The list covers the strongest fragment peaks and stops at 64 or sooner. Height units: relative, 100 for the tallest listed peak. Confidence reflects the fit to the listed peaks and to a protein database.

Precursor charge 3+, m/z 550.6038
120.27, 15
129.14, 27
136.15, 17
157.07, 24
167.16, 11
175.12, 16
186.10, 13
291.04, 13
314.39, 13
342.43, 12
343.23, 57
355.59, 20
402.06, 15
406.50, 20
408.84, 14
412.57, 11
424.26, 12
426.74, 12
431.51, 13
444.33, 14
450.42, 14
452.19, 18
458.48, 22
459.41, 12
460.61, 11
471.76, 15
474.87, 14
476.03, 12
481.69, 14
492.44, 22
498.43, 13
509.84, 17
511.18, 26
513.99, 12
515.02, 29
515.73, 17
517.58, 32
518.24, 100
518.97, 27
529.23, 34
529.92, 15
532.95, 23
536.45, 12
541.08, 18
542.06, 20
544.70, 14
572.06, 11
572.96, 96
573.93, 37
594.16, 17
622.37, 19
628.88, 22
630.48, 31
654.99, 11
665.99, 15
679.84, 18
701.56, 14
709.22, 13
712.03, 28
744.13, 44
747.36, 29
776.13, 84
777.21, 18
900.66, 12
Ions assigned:
129.14 → a2
136.15 → Y immonium
157.07 → b2
175.12 → y1
343.23 → y3
517.58 → y14 3+
544.70 → precursor-H2O 3+
572.96 → y10 2+
630.48 → y11 2+
712.03 → y12 2+
747.36 → y13 2+
776.13 → y14 2+
900.66 → y8
Top hit: VGAYDPM[+15.9949]KAKDDPAR, 99%
Molecular formula: C70H112N20O24S
Calculated mass: 1648.7879 Da
Error: +1.0 ppm
Share of listed intensity explained: 33%
Bond coverage: 8 of 14
Source protein: Small ribosomal subunit protein bS16 (rpsP, A9W0G1)
Residues: 37-51
Species: Methylorubrum extorquens
Order not fixed by the main ion series: P6-M7, K8-D12, P13-A14

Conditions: Sample source (organism): Methylorubrum extorquens PA1. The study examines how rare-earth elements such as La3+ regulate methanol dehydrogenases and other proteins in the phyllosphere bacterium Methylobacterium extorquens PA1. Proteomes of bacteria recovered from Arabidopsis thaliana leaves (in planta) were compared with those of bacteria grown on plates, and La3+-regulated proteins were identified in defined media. Conditions of this sample: strain: PA1; material: bacterial cells. Digested with trypsin. Acquisition: HCD on Orbitrap Fusion. Fragment m/z values are accurate only to about 0.5.